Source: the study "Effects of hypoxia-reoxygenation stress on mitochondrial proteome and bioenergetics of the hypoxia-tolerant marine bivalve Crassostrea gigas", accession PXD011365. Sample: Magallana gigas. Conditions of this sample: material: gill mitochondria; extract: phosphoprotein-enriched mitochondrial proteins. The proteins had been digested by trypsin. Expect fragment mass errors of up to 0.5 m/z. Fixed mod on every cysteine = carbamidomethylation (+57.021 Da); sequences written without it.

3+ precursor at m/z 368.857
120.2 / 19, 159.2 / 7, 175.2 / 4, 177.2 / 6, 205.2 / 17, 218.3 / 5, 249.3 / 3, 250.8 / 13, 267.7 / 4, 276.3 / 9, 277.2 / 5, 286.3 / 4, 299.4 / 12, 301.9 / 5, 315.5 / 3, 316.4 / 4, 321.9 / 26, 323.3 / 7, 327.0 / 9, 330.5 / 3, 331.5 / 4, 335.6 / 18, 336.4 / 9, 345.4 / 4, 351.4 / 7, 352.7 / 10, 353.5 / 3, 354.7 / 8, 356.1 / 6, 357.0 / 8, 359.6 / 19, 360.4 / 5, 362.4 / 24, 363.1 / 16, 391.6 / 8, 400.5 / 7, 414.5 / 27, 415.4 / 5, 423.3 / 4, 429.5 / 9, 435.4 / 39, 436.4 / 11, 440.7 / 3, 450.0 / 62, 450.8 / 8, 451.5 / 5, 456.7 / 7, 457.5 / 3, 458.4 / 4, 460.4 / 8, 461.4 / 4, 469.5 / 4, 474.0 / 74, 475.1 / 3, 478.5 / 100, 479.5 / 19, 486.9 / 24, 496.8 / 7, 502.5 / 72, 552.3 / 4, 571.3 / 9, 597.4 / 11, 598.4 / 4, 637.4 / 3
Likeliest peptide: TGFQHVPYR (prob. 99%)
Molecular formula: C51H73N15O13; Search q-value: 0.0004; Observed mass: 1103.549 Da; Stretches of unproven order: F3-H5, P7-Y8
Peak identities: 120.2 -> F immonium, 159.2 -> b2, 175.2 -> y1, 363.1 -> precursor-H2O^3, 435.4 -> y3, 436.4 -> y3 iso1, 474.0 -> y7^2, 502.5 -> y8^2, 571.3 -> b5